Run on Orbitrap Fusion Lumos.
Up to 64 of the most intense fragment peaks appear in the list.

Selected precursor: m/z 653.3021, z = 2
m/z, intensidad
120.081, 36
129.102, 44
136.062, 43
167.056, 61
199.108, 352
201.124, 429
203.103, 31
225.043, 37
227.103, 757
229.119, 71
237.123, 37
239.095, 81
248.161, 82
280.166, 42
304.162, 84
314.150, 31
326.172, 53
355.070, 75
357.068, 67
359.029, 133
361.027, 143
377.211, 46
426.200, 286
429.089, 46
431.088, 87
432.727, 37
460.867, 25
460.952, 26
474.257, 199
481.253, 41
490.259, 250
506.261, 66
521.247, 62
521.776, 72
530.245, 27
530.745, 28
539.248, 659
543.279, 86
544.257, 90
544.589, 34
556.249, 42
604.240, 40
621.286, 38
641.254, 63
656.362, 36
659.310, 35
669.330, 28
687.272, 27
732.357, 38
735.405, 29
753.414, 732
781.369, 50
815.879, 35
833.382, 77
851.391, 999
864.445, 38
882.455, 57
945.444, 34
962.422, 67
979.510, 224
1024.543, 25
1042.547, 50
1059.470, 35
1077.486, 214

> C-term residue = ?
K, lysine.

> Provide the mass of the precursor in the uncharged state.
Result 1304.590 Da; calc: (m/z − 1.00728) × 2.

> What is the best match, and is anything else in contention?
DLPEPIS[+79.9663]PETK, probability 99%

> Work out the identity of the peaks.
y(2) at 248.161, y(4) at 474.257, y(5) at 641.254, y(7) at 851.391, y(7)^2 at 426.200, y(9) at 1077.486, y(9)^2 at 539.248, b(2) at 229.119, b(3) at 326.172, y(1)-H2O at 129.102, y(5)-H3PO4 at 543.279, y(6)-H3PO4 at 656.362, y(7)-H3PO4 at 753.414, y(7)-H2O at 833.382, y(8)-H3PO4 at 882.455, y(8)-H2O at 962.422, y(9)-H3PO4 at 979.510, y(9)-H2O at 1059.470, y(9)-H3PO4^2 at 490.259, y(9)-H2O^2 at 530.245, a(2) at 201.124, internal-PE-CO at 199.108, internal-PE at 227.103, internal-PEPIS[+79.9663] at 604.240, y(9)-H2O^2 iso1 at 530.745

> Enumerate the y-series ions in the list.
y2, y4, y5, y7 and y9.

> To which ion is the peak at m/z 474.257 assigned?
Ion: y(4). m/z: 474.257. Corresponds to the last 4 residues (PETK), charge 1+.

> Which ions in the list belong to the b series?
b2 and b3.

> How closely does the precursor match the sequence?
m/z (calc) = 653.3023; error = -0.4 ppm.